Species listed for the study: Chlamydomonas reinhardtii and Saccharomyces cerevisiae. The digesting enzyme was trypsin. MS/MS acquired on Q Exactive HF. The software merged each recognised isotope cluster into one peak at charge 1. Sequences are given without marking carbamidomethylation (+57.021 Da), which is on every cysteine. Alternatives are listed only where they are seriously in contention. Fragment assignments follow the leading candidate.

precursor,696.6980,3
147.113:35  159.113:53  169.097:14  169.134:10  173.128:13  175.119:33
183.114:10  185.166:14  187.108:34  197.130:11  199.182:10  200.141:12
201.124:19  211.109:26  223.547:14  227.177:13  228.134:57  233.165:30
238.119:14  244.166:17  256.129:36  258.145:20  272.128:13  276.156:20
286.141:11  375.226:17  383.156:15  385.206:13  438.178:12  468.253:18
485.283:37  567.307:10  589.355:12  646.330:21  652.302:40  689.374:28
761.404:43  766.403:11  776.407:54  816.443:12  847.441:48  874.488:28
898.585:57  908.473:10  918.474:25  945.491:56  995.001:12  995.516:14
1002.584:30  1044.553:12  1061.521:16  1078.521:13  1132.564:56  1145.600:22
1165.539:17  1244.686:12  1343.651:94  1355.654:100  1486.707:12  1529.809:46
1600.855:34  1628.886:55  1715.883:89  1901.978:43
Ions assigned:
- 147.113: y1
- 276.156: y2
- 375.226: y3
- 589.355: y5
- 761.404: y7
- 874.488: y8
- 1002.584: y9
- 1529.809: y14
- 1600.855: y15
- 1715.883: y16
- 1901.978: y18
- 995.001: y19^2+
- 187.108: b2
- 258.145: y2-18
- 169.097: b2-18
- 256.129: b3-18
- 159.113: a2
- 286.141: int. VDA
Candidate peptides: {"VSSVDANGNEIKIGDTIVEK": 0.99}
Calculated monoisotopic mass: 2087.0746 Da
Precursor mass error: -1.2 ppm
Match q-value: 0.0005
Protein match: Transcription elongation factor SPT5 (SPT5, P27692)
Residues: 695-714
Observed mass: 2087.072 Da
Order not fixed by the main ion series: S3-V4, N7-I11, G14-D15, T16-I17